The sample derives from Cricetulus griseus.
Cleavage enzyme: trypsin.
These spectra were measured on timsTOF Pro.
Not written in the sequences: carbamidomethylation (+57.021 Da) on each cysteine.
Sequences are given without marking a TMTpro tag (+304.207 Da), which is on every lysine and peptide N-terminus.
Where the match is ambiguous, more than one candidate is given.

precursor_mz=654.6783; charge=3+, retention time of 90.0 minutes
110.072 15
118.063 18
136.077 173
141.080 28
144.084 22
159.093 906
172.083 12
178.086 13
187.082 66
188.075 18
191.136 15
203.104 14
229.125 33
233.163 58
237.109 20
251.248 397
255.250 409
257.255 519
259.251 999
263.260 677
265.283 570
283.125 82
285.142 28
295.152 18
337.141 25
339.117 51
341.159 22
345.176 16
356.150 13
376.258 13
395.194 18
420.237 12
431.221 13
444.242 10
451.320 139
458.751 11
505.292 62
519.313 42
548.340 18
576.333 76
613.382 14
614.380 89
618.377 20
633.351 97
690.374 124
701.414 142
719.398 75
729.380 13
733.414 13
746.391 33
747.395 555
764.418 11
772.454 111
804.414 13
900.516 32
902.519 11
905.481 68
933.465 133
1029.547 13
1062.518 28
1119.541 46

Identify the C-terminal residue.
Lysine, symbol K.

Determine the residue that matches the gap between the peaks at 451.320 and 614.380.
Taking the difference yields 163.060, in agreement with tyrosine (Y), residue mass 163.063.

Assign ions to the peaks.
y(1)	451.320
y(2)	614.380
y(3)	701.414
y(4)	772.454
y(6)	900.516
y(7)	1029.547
y(12)++	729.380
b(1)	376.258
b(2)	505.292
b(3)	576.333
b(4)	633.351
b(5)	690.374
b(6)	747.395
b(7)	933.465
b(8)	1062.518
b(9)	1119.541
a(3)	548.340
a(6)	719.398
a(7)	905.481
Imm-Y	136.077
Imm-W	159.093

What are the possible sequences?
1. AEAGGGWEGAASYK (0.99)

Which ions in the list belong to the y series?
y1, y2, y3, y4, y6, y7 and y12.

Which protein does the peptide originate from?
WW domain-binding protein 2 (Wbp2, G3HTV2), residues 98 to 111.